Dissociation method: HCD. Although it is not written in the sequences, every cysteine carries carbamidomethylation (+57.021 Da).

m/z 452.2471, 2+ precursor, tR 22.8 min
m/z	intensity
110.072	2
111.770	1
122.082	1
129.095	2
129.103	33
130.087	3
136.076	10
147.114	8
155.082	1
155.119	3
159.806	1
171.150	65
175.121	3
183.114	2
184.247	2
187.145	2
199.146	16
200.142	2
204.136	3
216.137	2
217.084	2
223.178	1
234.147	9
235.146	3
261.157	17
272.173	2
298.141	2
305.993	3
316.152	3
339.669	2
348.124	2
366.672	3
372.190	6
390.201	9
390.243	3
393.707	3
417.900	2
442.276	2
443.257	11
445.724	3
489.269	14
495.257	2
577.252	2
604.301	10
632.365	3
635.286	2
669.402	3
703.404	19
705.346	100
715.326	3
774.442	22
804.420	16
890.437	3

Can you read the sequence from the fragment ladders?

The 2+ precursor at m/z 452.2471 corresponds to a neutral mass of 902.480 Da.

y series, C-terminal end first, starting from the mass of water plus a proton (19.018):
y1 147.114: +128.096 = K
y2 204.136: +57.022 = G
y3 261.157: +57.021 = G
y4 390.201: +129.044 = E
y5 489.269: +99.068 = V
y6 604.301: +115.032 = D
y7 705.346: +101.045 = T
y8 804.420: +99.074 = V
From the final y ion to the full peptide (MH+): 99.07 = V

Peptide match VVTDVEGGK; calc. mass 902.471 Da.

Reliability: 99%
Marked peaks: 147.114 -> y1; 204.136 -> y2; 261.157 -> y3; 390.201 -> y4; 489.269 -> y5; 604.301 -> y6; 705.346 -> y7; 804.420 -> y8; 199.146 -> b2; 129.103 -> y1-H2O; 130.087 -> y1-NH3; 372.190 -> y4-H2O; 393.707 -> y8-H2O(2+); 171.150 -> a2; 217.084 -> TD internal; 298.141 -> VTD-H2O internal; 316.152 -> VTD internal
Likely also present: KAALEGVSK [z=2] - 200.142 -> b2; 234.147 -> y2; 632.365 -> y6; 669.402 -> b7; 703.404 -> y7; 774.442 -> y8